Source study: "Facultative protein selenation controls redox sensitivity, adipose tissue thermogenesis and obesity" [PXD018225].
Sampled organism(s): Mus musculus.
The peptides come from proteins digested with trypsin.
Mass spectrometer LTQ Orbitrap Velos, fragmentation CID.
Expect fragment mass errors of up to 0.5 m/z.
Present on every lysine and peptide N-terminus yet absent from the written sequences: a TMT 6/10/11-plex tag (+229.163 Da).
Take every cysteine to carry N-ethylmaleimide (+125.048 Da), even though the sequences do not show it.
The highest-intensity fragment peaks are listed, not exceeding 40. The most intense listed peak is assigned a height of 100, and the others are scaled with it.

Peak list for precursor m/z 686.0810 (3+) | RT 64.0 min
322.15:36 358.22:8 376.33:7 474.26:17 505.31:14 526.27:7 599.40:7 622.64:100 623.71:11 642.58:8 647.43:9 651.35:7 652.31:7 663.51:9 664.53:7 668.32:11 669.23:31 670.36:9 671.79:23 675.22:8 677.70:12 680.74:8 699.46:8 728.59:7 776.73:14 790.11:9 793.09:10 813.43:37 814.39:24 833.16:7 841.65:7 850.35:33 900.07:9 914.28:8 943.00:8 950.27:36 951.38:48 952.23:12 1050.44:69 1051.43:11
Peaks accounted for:
376.33 y1
505.31 y2
599.40 b3
622.64 y8^2
776.73 b11^2
813.43 b5
814.39 b5 M+1
850.35 y12^2
Possible identities:
1) QLQVDLQILRDEK, 0.99
Mods: only the fixed ones
Backbone bonds with an ion: 5 of 12
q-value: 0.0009
Organism: Mus musculus
Observed mass: 2055.221 Da
Residues the ladder does not order: L2-Q3, V4-D5, L6-D11